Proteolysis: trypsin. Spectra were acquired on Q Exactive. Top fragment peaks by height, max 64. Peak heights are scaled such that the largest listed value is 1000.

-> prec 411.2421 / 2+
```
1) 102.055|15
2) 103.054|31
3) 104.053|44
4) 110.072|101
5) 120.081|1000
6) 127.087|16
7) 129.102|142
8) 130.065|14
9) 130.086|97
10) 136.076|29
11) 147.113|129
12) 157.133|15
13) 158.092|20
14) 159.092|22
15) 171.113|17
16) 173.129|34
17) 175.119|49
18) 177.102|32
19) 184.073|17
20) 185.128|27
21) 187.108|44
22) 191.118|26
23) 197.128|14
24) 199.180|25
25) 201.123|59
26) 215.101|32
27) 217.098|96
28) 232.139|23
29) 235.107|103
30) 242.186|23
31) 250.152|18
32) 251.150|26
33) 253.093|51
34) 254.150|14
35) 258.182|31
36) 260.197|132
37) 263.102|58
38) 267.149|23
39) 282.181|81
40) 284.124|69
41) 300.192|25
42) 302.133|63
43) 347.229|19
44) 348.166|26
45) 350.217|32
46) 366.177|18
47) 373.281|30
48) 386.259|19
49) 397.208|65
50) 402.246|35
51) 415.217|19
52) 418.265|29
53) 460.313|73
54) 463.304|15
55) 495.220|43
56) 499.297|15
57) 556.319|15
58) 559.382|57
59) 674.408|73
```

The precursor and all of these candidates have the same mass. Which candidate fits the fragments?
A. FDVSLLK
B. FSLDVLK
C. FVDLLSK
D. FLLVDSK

The answer is FDVSLLK, option A.

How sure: confident
Annotation: 120.081 = immonium F | 129.102 = y1-H2O | 130.086 = y1-NH3 | 147.113 = y1 | 173.129 = internal SL-CO | 187.108 = internal VS | 201.123 = internal SL | 215.101 = internal DV | 235.107 = a2 | 242.186 = y2-H2O | 260.197 = y2 | 263.102 = b2 | 282.181 = internal VSL-H2O | 284.124 = internal DVS-H2O | 300.192 = internal VSL | 302.133 = internal DVS | 373.281 = y3 | 415.217 = internal DVSL | 460.313 = y4 | 559.382 = y5 | 674.408 = y6